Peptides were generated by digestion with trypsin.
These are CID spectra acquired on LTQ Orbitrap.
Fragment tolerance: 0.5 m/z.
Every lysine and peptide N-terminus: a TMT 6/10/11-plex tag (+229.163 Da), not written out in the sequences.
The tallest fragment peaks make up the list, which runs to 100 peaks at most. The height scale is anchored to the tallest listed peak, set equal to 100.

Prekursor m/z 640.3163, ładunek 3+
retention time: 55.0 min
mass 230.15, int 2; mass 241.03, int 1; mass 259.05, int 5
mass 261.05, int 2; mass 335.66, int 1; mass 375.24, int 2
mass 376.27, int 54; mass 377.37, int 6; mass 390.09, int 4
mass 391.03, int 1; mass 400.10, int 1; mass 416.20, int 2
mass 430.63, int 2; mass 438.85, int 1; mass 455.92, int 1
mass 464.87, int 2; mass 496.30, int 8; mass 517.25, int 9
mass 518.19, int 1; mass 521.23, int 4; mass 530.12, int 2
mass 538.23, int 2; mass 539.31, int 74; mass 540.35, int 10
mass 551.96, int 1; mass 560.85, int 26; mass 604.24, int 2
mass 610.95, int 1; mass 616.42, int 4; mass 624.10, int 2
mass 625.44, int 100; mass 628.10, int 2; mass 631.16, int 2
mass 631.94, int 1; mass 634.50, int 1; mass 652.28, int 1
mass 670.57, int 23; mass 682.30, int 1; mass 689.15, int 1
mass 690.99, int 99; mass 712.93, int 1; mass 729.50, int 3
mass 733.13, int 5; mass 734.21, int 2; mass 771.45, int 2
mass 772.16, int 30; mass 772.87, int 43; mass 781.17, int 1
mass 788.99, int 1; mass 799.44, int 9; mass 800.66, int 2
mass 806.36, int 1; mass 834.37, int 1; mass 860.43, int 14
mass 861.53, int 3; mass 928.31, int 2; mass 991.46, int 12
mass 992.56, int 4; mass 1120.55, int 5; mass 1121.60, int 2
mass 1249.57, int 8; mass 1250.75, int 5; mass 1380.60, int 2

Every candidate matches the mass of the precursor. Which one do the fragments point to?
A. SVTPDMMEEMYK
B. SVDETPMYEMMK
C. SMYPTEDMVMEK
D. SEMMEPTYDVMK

Answer: A
Matched b and y ion counts: 17 for A, 2 for B, 2 for C and 1 for D.

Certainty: 99%
Peaks accounted for: b9++ = 625.44, b10++ = 690.99, y2 = 539.31, y1 = 376.27, b11++ = 772.16, b8++ = 560.85, y3 = 670.57, b6 = 860.43, b7 = 991.46, y2 isotope = 540.35, b3 = 517.25, y4 = 799.44, b7++ = 496.30, b9 = 1249.57, y1 isotope = 377.37, b8 = 1120.55, b9 isotope = 1250.75, b9-H2O++ = 616.42, b7 isotope = 992.56, b6 isotope = 861.53, b5 = 729.50, y5++ = 464.87, b8 isotope = 1121.60, b10 = 1380.60, b3 isotope = 518.19